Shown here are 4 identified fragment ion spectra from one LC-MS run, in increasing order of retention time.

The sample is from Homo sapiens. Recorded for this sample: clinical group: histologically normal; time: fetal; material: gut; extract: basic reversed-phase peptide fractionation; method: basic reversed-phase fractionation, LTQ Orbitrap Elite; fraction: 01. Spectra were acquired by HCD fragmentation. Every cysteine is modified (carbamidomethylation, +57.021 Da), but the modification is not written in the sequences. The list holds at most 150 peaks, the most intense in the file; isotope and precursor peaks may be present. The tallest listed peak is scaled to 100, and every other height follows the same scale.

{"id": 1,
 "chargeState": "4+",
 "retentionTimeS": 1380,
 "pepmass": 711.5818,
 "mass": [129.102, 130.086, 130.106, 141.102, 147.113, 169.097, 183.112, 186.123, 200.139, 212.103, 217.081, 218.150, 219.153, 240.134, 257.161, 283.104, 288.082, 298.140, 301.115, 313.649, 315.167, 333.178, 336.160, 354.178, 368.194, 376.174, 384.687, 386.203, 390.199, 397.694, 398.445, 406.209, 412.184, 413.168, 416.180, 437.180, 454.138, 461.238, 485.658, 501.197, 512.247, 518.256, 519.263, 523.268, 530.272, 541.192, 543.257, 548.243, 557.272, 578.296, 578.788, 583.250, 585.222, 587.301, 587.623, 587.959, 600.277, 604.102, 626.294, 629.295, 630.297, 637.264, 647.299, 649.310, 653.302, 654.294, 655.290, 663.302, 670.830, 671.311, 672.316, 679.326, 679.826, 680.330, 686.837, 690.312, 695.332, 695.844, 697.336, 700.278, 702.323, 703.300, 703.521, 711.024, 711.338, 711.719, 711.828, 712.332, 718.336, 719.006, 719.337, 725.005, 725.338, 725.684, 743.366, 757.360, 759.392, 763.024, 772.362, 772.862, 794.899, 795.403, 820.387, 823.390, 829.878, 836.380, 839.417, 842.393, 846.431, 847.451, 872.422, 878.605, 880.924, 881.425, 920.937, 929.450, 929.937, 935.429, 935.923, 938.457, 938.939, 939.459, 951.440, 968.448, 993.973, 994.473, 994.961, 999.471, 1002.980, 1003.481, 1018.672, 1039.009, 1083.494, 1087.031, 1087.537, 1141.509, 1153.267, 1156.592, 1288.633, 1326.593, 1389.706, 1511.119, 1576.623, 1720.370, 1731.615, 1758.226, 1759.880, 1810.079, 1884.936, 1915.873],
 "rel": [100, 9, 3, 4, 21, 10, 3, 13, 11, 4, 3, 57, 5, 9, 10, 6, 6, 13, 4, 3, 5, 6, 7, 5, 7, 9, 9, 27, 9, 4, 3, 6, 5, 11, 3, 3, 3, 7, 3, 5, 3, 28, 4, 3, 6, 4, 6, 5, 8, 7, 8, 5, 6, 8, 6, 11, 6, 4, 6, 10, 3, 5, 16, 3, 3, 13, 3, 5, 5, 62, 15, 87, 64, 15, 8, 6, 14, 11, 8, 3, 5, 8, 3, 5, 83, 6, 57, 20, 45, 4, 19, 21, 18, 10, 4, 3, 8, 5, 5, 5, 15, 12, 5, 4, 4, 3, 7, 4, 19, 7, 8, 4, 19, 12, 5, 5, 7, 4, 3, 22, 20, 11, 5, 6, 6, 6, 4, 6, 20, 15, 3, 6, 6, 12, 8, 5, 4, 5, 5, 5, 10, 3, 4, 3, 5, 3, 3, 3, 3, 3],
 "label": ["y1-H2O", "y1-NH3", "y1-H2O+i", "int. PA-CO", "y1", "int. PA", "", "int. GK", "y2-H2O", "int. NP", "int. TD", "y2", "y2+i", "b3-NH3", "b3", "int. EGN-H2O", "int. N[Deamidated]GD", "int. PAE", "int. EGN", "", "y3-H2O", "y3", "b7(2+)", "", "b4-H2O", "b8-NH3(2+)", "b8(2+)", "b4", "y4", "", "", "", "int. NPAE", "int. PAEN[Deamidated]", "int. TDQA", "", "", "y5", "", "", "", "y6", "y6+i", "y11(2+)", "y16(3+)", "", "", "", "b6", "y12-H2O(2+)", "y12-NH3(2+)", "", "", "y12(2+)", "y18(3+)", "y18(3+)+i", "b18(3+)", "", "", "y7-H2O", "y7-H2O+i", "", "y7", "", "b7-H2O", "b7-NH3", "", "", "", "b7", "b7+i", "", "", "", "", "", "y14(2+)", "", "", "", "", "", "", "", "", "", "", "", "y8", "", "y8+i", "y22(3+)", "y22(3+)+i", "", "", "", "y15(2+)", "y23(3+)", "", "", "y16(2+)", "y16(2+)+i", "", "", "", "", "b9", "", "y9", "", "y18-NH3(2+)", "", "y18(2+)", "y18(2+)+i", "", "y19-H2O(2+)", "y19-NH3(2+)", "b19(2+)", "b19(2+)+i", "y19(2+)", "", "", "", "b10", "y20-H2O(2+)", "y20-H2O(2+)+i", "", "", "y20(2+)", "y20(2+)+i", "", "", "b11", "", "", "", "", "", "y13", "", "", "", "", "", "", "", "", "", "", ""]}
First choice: AGKEGNNPAEN[Deamidated]GDAKTDQAQKAEGAGDAK [99%]

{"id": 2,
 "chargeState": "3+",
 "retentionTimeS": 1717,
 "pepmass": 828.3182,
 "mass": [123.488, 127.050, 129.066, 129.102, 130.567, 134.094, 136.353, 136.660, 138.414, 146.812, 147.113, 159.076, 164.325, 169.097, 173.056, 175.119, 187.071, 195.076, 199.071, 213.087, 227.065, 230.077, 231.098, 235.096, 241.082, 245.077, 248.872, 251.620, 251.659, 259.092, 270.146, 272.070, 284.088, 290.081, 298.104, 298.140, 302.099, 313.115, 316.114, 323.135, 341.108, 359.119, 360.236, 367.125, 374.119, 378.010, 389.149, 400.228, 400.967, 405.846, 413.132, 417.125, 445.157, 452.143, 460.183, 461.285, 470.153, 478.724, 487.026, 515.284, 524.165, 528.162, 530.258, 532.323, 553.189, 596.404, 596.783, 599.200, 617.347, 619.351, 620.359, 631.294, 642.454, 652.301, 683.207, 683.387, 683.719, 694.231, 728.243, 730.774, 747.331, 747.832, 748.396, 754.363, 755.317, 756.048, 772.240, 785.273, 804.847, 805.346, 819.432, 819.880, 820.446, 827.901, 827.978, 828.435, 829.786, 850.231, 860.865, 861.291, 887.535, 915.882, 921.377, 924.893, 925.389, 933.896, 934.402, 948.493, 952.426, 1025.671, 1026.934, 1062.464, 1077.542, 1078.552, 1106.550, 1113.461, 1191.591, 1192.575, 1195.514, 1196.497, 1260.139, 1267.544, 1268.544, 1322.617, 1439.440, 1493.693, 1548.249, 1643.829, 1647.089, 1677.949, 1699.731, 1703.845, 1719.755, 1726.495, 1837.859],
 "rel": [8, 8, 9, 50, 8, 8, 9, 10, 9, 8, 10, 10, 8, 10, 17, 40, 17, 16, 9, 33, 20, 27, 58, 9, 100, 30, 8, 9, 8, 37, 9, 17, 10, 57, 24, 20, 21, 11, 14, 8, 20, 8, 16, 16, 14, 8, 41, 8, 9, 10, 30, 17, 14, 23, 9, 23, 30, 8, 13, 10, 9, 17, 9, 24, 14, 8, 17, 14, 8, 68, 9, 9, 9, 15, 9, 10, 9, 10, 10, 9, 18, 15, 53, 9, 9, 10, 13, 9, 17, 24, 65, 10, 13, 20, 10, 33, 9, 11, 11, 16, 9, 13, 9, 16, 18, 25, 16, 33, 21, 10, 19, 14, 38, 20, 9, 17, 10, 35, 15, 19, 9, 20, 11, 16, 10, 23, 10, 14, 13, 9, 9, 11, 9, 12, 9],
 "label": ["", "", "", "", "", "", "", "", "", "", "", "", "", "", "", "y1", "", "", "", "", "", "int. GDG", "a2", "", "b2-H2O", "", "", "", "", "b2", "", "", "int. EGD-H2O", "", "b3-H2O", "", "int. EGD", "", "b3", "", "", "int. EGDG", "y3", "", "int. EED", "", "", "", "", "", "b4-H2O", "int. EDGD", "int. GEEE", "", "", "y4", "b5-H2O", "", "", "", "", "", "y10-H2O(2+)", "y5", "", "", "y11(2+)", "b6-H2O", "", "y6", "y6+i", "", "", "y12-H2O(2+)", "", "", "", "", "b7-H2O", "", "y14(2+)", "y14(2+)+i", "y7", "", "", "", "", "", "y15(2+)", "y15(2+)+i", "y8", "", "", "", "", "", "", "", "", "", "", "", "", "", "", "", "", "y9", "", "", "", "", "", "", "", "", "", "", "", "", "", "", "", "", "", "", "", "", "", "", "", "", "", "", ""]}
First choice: EEGDGEEEDGDEDEEAESATGKR [99%]

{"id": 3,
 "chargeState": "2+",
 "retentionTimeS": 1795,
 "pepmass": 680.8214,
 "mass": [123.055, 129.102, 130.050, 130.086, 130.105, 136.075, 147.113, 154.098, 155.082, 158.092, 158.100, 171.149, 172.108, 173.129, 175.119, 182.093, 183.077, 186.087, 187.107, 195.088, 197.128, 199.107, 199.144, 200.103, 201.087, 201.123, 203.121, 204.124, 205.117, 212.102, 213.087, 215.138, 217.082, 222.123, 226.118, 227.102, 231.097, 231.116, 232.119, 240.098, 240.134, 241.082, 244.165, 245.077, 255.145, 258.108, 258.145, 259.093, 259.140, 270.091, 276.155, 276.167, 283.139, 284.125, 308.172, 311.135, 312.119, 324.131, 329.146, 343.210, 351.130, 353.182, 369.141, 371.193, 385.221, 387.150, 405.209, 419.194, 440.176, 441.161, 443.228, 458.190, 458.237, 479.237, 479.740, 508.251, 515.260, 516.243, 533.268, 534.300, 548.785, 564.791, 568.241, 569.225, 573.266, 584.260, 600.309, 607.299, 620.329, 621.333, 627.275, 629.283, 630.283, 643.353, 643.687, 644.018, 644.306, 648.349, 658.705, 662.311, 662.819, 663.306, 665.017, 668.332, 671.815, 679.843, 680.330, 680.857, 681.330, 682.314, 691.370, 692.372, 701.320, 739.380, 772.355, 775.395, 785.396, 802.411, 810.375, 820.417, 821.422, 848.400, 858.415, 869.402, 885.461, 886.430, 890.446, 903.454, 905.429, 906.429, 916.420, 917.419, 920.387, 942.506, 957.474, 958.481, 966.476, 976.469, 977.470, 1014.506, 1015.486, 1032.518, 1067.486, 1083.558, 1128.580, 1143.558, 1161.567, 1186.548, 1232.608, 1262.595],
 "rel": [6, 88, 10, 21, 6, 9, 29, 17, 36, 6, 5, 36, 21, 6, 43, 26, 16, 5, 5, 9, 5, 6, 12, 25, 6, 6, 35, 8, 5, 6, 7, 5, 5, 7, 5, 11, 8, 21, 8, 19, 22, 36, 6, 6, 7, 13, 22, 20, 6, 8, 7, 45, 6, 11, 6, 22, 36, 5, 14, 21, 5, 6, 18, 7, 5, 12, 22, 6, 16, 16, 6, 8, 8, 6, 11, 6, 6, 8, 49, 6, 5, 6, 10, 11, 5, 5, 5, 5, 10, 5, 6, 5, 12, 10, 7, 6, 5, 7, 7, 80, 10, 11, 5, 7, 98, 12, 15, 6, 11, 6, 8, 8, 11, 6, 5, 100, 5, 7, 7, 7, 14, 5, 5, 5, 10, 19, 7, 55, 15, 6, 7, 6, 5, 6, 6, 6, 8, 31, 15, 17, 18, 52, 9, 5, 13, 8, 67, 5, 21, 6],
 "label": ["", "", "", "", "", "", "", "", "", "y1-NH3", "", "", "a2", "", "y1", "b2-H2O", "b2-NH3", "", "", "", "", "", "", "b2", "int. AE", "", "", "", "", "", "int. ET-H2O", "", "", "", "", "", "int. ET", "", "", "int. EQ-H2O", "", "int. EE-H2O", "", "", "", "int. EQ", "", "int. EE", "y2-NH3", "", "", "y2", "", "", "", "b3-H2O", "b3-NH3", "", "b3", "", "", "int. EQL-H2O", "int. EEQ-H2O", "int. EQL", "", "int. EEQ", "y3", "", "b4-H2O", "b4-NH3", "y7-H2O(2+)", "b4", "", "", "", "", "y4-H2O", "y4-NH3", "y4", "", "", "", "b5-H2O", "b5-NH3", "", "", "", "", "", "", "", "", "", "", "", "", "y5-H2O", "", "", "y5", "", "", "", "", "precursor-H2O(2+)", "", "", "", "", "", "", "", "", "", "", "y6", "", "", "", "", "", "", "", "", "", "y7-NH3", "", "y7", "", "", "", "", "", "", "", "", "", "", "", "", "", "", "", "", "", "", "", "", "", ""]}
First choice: QAEEQLEQETR [99%]

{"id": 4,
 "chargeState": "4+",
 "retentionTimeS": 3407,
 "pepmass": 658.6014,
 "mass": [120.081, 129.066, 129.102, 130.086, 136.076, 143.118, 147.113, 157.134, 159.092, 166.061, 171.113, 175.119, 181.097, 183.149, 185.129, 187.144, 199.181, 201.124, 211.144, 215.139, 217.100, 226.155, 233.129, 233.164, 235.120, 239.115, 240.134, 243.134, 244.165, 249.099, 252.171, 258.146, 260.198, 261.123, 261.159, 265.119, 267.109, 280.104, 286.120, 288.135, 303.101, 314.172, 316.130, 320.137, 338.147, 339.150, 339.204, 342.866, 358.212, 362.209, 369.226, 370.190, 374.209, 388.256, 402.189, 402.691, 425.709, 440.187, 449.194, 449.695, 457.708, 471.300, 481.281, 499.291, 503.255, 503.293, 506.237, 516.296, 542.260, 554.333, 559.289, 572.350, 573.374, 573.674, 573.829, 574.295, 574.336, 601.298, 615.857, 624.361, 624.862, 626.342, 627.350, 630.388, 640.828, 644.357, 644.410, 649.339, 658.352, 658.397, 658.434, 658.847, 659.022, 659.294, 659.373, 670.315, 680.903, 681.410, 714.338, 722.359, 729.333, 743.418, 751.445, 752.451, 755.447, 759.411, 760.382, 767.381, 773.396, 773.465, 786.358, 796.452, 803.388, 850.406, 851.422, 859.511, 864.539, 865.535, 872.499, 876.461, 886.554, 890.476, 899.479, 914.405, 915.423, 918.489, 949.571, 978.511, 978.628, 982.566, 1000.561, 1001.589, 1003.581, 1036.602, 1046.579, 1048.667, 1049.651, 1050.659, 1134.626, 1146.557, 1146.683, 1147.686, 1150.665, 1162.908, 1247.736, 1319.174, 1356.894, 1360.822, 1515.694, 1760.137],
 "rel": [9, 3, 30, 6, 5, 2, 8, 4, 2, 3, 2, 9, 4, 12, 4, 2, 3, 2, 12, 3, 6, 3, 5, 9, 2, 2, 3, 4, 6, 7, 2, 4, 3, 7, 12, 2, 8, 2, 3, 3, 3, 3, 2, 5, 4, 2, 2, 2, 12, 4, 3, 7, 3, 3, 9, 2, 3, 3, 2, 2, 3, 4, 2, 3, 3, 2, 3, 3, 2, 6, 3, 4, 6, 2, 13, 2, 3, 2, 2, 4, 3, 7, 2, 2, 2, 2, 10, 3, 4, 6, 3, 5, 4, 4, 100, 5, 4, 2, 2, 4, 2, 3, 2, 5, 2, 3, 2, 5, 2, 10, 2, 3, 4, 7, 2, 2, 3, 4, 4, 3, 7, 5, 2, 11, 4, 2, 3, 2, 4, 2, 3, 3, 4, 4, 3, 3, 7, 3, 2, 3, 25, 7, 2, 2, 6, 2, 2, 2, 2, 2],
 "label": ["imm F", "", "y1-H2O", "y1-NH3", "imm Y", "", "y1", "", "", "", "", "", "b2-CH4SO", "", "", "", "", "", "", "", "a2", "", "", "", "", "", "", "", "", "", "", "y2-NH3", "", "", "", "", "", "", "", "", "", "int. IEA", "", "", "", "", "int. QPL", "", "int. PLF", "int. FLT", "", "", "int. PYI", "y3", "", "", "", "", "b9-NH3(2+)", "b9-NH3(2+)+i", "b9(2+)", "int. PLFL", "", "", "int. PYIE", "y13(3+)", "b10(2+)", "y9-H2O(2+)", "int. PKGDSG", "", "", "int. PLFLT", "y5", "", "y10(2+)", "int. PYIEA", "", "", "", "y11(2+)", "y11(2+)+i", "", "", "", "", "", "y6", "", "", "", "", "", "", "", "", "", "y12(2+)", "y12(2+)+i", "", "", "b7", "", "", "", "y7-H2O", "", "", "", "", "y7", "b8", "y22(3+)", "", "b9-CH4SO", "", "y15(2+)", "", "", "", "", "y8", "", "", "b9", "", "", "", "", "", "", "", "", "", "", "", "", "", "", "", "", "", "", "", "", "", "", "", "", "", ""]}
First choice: M[Oxidation]PPKGDSGQPLFLTPYIEAGKIQK [90%]